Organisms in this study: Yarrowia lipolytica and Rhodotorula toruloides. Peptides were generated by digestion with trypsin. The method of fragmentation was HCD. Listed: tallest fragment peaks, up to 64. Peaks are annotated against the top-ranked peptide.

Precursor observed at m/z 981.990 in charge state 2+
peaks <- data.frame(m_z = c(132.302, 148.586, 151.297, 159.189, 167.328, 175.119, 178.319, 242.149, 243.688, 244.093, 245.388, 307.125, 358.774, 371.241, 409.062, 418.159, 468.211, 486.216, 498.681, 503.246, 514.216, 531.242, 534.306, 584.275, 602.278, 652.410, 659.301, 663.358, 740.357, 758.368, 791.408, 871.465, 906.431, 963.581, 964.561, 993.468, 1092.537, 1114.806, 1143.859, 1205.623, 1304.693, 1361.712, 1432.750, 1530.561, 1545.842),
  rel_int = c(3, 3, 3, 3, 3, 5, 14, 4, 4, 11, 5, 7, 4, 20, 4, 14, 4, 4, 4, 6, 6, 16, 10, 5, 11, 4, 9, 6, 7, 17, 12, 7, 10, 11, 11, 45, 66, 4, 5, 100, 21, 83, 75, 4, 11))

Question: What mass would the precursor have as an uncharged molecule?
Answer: Mass (neutral) 1961.965 Da, computed as (m/z − 1.00728) × 2.

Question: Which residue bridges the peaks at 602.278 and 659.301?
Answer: It works out to 57.023, which fits glycine (G) (residue mass 57.021).

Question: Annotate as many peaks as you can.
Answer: y1 +R (175.119), y3 +PV (371.241), y4 +Y (534.306), y5 +E (663.358), y6 +Q (791.408), y7 +D (906.431), y8 +S (993.468), y9 +V (1092.537), y10 +I (1205.623), y11 +V (1304.693), y12 +G (1361.712), y13 +A (1432.750), y14 +L (1545.842), b4 (418.159), b5 +L (531.242), b6 +A (602.278), b7 +G (659.301), b8 +V (758.368), b9 +I (871.465), b5-NH3 (514.216), b6-H2O (584.275), b8-H2O (740.357), a5 (503.246), int. QL (242.149), int. DQ (244.093)

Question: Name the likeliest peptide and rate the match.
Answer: SSDQLAGVIVSDQEYPVR (99%)

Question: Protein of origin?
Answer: Synaptobrevin homolog YKT6 (Rt10032_c07g3164, A0A511KFJ4, Rhodotorula toruloides), residues 77 to 94; it is shared, with other genes numbering 2.

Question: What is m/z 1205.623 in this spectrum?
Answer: The annotation at m/z 1205.623 is y10, which stands for the last 10 residues (IVSDQEYPVR), charge 1+.

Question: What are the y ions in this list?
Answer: y1, y3, y4, y5, y6, y7, y8, y9, y10, y11, y12, y13 and y14.